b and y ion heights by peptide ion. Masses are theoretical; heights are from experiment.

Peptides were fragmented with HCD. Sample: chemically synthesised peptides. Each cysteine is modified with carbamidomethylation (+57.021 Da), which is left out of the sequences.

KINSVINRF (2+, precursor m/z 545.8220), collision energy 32
166.086	3	y1
242.186	6	b2
356.229	2	b3
436.230	5	y3
463.283	3	b8++
542.330	3	b5
549.314	18	y4
648.383	11	y5
735.415	22	y6
849.458	100	y7
962.542	41	y8

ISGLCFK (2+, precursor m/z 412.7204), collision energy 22
201.123	22	b2
294.181	2	y2
356.178	2	y6++
454.212	4	y3
567.296	2	y4
624.317	58	y5
711.349	100	y6

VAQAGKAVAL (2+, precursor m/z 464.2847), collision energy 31
132.102	91	y1
171.113	88	b2
203.139	74	y2
299.171	63	b3
555.325	31	b6
558.361	58	y6
626.362	75	b7
629.398	100	y7
725.430	27	b8
757.457	14	y8
828.494	22	y9